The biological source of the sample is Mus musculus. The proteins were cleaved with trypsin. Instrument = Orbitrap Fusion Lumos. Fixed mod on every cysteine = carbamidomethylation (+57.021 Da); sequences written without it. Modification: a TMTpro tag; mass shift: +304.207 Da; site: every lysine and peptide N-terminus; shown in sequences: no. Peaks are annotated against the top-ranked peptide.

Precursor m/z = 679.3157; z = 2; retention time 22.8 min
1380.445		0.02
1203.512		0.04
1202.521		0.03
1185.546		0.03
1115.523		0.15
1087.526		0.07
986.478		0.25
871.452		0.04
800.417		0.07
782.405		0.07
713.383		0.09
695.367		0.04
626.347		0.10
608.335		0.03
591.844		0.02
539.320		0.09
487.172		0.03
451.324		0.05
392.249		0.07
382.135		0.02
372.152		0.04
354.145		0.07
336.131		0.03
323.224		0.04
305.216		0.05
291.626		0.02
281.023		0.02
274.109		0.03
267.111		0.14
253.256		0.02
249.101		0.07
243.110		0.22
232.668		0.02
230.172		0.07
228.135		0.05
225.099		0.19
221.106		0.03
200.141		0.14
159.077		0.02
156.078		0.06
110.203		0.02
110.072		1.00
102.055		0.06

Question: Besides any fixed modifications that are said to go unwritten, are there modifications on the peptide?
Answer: The answer is no.

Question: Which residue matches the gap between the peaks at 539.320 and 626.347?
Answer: Spacing 87.027 -> serine (S), residue mass 87.032.

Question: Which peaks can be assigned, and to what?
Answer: 243.110 (y2) | 372.152 (y3) | 392.249 (b1) | 539.320 (b2) | 626.347 (b3) | 713.383 (b4) | 800.417 (b5) | 871.452 (b6) | 986.478 (b7) | 1115.523 (b8) | 225.099 (y2-18) | 354.145 (y3-18) | 608.335 (b3-18) | 695.367 (b4-18) | 782.405 (b5-18) | 1087.526 (a8) | 159.077 (int. SA) | 249.101 (int. EH-18) | 267.111 (int. EH) | 382.135 (int. DEH) | 102.055 (immonium E) | 110.072 (immonium H) | 305.216 (whole tag)

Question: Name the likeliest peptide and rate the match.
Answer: SFSSSADEHS
How sure: high

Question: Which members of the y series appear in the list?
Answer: y2 and y3.

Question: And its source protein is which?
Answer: Small glutamine-rich tetratricopeptide repeat-containing protein beta (Sgtb, Q8VD33), residues 295 to 304.

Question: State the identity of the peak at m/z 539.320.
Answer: m/z 539.320 is b2: the first 2 residues (SF), charge 1+.